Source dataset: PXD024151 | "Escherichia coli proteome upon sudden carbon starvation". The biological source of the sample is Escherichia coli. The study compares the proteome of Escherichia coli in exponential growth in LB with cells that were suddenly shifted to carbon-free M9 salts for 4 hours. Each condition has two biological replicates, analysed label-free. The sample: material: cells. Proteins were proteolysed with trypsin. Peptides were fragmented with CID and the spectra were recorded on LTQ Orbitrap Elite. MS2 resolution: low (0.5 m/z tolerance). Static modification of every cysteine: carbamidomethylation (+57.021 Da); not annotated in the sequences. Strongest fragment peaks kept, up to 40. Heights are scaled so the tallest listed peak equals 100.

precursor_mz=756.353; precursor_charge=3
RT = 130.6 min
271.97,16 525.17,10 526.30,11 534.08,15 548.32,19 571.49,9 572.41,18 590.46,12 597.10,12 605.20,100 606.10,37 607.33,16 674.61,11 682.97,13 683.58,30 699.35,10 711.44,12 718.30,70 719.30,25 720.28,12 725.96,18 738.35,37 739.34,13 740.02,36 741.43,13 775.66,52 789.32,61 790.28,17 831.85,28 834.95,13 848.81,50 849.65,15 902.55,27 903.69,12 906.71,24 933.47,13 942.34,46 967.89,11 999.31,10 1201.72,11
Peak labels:
271.97,b3
534.08,b11²⁺
548.32,y4
590.46,b12²⁺
605.20,y5
606.10,y5+i
683.58,b14²⁺
718.30,y6
719.30,y6+i
740.02,b15²⁺
775.66,b16²⁺
789.32,y7
790.28,y7+i
831.85,b17²⁺
848.81,y16²⁺
902.55,y8
903.69,y8+i
906.71,y17²⁺
942.34,y18²⁺
1201.72,y11
Ranking:
1) GDVLADGPSTDLGELALGQNMR plus a calcium ion in place of two protons (+37.947 Da), site not determined (40%)
2) anything else (60%)
Neutral mass: 2266.037 Da